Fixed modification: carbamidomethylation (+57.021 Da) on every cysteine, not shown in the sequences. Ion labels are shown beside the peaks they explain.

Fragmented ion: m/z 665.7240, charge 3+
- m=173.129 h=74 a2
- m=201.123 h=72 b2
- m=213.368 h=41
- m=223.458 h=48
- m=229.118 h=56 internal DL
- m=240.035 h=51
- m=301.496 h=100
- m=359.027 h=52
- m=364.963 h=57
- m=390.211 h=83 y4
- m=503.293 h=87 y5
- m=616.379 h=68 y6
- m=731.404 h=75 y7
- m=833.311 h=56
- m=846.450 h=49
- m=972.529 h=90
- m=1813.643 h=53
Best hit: TVDLIAPVTIGALDLIASGR, very likely
Mods: none
Molecular formula: C89H155N23O28
Calculated mass: 1994.1412 Da
Error: +4.5 ppm
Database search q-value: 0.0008
Observed mass: 1994.150 Da
Residues the ladder does not order: T1-V2, D3-L13, A17-R20

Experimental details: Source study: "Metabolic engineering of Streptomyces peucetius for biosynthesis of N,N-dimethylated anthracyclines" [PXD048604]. The analysed material came from Streptomyces peucetius subsp. caesius. Proteolytic enzyme: trypsin. MS instrument: Q Exactive HF | fragmentation: HCD.